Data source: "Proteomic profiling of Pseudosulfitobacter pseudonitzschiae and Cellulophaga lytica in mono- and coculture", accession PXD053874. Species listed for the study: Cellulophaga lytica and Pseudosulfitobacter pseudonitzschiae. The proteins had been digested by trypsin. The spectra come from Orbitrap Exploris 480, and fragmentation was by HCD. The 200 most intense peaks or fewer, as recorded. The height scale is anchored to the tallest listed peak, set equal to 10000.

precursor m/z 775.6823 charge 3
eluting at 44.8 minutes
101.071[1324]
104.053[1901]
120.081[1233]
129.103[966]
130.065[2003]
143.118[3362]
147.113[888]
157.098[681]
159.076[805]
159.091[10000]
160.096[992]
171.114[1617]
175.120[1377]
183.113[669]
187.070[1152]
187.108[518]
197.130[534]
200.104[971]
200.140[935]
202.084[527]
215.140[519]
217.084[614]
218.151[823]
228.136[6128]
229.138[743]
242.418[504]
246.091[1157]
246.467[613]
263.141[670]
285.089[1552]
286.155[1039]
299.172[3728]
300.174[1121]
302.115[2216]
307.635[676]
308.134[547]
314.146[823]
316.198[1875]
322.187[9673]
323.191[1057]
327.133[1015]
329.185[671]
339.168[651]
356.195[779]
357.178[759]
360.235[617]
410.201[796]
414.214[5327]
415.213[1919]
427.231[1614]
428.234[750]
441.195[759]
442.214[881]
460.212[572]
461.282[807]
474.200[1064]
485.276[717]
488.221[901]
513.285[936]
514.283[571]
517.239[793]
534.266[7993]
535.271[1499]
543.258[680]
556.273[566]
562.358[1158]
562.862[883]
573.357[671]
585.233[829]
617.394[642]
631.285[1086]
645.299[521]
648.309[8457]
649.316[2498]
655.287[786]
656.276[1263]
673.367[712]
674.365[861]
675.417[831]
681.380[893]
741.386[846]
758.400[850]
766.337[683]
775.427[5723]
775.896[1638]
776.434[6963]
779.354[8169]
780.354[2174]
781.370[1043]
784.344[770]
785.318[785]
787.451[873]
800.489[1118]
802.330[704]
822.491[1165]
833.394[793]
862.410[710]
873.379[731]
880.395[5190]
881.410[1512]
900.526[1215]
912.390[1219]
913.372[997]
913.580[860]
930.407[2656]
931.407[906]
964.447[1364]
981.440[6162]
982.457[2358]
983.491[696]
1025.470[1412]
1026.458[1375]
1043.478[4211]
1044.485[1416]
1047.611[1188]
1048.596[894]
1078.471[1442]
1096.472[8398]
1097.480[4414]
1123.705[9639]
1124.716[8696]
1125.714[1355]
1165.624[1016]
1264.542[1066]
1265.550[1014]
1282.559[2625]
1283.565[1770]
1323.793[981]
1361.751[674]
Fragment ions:
  175.12 y1
  322.19 y2
  534.27 y4
  648.31 y5
  779.35 y6
  880.40 y7
  981.44 y8
  1096.47 y9
  1282.56 y10
  171.11 b2
  228.14 b3
  357.18 b4
  488.22 b5
  802.33 b8
  930.41 b9
  1043.48 b10
  517.24 y4-17
  631.29 y5-17
  1078.47 y9-18
  1264.54 y10-18
  339.17 b4-18
  585.23 b6-17
  655.29 b7-18
  656.28 b7-17
  784.34 b8-18
  785.32 b8-17
  912.39 b9-18
  913.37 b9-17
  1025.47 b10-18
  1026.46 b10-17
  143.12 a2
  200.14 a3
  329.19 a4
  159.08 int(GE-28)
  187.07 int(GE)
  217.08 int(DT)
  246.09 int(MN)
  302.12 int(WD)
  327.13 int(NPD)
  474.20 int(NPDF)
  543.26 int(QLWD)
  101.07 imm. Q
  104.05 imm. M
  120.08 imm. F
  159.09 imm. W
  160.10 imm. W+i
  229.14 b3+i
  323.19 y2+i
  535.27 y4+i
  649.32 y5+i
  780.35 y6+i
  931.41 b9+i
  1044.49 b10+i
  1097.48 y9+i
  1265.55 y10-18+i
  1283.57 y10+i
First choice: GLGEMNAEQLWDTTMNPDFR - very high
Modified residues: none | Formula: C99H149N27O34S2 | Calculated mass: 2324.0202 Da | Precursor mass error: +2.1 ppm | Backbone bonds with an ion: 15 of 19 | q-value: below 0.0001 | Source protein: DNA gyrase subunit B (gyrB, F0RGC0) | Residues: 584-603 | Neutral mass: 2324.025 Da | Residues the ladder does not order: G1-L2, N6-E8, P17-D18